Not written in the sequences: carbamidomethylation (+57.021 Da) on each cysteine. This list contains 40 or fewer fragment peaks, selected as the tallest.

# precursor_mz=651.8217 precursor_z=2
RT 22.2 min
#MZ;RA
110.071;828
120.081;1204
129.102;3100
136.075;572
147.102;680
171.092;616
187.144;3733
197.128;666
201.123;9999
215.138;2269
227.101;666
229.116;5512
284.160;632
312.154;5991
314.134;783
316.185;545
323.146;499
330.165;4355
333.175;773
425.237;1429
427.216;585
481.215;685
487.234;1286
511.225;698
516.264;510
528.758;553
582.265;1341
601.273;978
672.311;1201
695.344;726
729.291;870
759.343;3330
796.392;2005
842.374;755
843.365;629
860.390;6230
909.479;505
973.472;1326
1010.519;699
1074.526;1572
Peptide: DITLTSANHAM(+15.99)I, probability 99%
Modifications: oxidation on M11 | Calculated monoisotopic mass: 1301.6286 Da | Mass error: +0.2 ppm | Cleavages seen: 7 of 11 | Cleavage: one end was not made by the enzyme | Order not fixed by the main ion series: D1-I2, H9-I12
What each peak is:
m/z 487.23: y4
m/z 601.27: y5 +N
m/z 672.31: y6 +A
m/z 759.34: y7 +S
m/z 860.39: y8 +T
m/z 973.47: y9 +L
m/z 1074.53: y10 +T
m/z 229.12: b2 +DI
m/z 330.17: b3 +T
m/z 215.14: y2-CH4SO
m/z 695.34: y7-CH4SO
m/z 796.39: y8-CH4SO
m/z 842.37: y8-H2O
m/z 843.37: y8-NH3
m/z 909.48: y9-CH4SO
m/z 1010.52: y10-CH4SO
m/z 528.76: y10-H2O(2+)
m/z 312.15: b3-H2O
m/z 425.24: b4-H2O
m/z 201.12: a2
m/z 316.19: int. TLT
m/z 323.15: int. ANH
m/z 110.07: immonium H

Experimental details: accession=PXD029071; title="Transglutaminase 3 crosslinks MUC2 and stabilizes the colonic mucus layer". The sample was obtained from Mus musculus. The sample: strain: C57BL/6N; material: colonic mucus, MUC2 gel band; genotype: wild type. Digestion enzyme: trypsin. Mass spectrometer: Q Exactive HF.